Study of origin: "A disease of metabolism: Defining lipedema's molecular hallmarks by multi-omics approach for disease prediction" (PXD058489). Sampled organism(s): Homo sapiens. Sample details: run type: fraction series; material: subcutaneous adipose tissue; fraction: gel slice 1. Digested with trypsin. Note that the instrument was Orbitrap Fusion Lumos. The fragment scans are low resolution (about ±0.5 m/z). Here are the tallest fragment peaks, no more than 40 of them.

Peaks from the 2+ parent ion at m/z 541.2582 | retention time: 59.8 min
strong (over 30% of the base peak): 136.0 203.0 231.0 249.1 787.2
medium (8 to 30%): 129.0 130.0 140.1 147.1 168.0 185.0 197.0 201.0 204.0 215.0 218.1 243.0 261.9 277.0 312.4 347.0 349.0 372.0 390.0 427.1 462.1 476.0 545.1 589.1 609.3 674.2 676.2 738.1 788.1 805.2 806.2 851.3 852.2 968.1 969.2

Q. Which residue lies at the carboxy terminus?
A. K = lysine.

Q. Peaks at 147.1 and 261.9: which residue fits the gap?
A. It works out to 114.8, which fits aspartate (D) (residue mass 115.0).

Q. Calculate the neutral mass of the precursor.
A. It comes to 1080.502 Da, via (m/z − 1.00728) × 2.

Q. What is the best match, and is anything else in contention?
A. TELEM[+15.9949]LSDK
Confidence: high, 99%

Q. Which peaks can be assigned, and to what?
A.
y1 +K: 147.1
y2 +D: 261.9
y3 +S: 349.0
y4 +L: 462.1
y5 +M[+15.9949]: 609.3
y6 +E: 738.1
y7 +L: 851.3
b2 +TE: 231.0
y1-H2O: 129.0
a2: 203.0
y7 13C: 852.2

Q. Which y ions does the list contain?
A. y1, y2, y3, y4, y5, y6 and y7.

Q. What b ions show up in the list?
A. b2.